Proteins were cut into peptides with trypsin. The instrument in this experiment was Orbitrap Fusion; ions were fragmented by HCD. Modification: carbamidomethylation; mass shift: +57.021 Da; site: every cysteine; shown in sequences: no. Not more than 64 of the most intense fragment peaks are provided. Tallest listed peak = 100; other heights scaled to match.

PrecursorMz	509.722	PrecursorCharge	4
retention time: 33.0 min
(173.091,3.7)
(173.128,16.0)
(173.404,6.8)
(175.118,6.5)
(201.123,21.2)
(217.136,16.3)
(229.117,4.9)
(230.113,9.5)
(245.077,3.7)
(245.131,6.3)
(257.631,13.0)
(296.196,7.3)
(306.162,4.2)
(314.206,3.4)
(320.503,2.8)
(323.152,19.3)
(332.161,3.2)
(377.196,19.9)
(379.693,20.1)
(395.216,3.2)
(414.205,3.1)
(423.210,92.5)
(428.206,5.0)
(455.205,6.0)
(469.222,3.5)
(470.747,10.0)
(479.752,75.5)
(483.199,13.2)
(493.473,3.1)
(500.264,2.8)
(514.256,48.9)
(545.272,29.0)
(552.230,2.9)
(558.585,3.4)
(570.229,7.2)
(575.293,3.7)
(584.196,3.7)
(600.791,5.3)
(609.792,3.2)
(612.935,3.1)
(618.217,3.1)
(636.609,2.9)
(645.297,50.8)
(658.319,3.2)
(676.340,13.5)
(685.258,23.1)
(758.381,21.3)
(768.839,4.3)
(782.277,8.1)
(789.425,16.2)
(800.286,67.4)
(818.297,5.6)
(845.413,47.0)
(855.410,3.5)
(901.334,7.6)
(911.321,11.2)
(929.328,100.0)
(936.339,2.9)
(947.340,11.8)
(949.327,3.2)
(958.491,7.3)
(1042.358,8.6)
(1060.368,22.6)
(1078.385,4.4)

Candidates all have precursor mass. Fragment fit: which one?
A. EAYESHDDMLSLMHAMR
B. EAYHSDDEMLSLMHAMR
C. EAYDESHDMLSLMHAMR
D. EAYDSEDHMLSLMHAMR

Option B.

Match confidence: confident, 99%
Ions assigned:
- y1 +R, 175.118
- y2 +M, 306.162
- y3 +A, 377.196
- y4 +H, 514.256
- y4++, 257.631
- y5 +M, 645.297
- y5++, 323.152
- y6 +L, 758.381
- y6++, 379.693
- y7 +S, 845.413
- y7++, 423.210
- y8 +L, 958.491
- y8++, 479.752
- y9++ +M, 545.272
- y10++ +E, 609.792
- b7, 818.297
- b8 +E, 947.340
- b9 +M, 1078.385
- y7-H2O++, 414.205
- y8-H2O++, 470.747
- y10-H2O++, 600.791
- b4-H2O, 483.199
- b5-H2O, 570.229
- b6-H2O, 685.258
- b7-H2O, 800.286
- b8-H2O, 929.328
- b9-H2O, 1060.368
- a2, 173.091
- internal LS-CO, 173.128
- internal LS, 201.123
- internal ML-CO, 217.136
- internal DE, 245.077
- internal ML, 245.131
- internal LSL-H2O, 296.196
- internal LSL, 314.206
- internal MLS, 332.161
- internal SLMH, 469.222